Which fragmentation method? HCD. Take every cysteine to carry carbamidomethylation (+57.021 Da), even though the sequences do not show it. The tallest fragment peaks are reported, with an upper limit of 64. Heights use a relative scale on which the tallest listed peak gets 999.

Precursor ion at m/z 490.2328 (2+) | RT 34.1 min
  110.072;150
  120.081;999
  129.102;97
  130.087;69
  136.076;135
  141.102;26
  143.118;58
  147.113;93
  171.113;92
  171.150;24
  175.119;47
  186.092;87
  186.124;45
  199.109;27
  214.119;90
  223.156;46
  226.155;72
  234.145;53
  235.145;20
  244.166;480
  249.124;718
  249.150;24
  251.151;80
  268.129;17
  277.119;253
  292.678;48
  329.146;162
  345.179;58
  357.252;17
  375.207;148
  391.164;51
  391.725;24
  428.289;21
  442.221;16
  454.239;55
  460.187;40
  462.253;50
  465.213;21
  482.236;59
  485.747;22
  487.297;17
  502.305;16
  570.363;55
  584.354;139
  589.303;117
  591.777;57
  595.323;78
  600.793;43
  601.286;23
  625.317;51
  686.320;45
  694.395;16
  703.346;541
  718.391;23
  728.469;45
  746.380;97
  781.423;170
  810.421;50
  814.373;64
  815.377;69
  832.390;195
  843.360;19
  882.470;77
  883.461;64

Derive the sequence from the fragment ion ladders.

The precursor m/z of 490.2328 at charge 2+ translates to a neutral mass of 978.451 Da.

From a start of water plus a proton (19.018), the y ions read from the C-terminal end:
y1 147.113: +128.095 = K
y2 244.166: +97.053 = P
y3 375.207: +131.041 = M
y5 589.303: +214.096 = tentatively D + V, order unknown
y6 703.346: +114.043 = N
y7 832.390: +129.044 = E
Beyond the last y ion, up to the whole peptide (MH+): 147.07 = F

We read the b series from the N-terminus, starting from a proton (1.007):
b2 277.119: +276.112 = tentatively E + F, order unknown
b3 391.164: +114.045 = N

Sequence with mass gaps: FEN[gap 214.096]MPK.

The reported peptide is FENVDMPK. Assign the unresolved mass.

214.096: VD, 214.095 by calculation
Whole peptide: calculated 978.448 Da, measured 978.451.

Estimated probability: 0.99
Fragment annotation:
y_1: 147.113
y_2: 244.166
y_3: 375.207
y_5: 589.303
y_6: 703.346
y_7: 832.390
b_2: 277.119
b_3: 391.164
y_1-H2O: 129.102
y_1-NH3: 130.087
y_2-H2O: 226.155
y_6-NH3: 686.320
y_7-H2O: 814.373
a_2: 249.124
internal-NV-CO: 186.124
internal-NV: 214.119
internal-NVD: 329.146
internal-NVDM: 460.187
immonium F: 120.081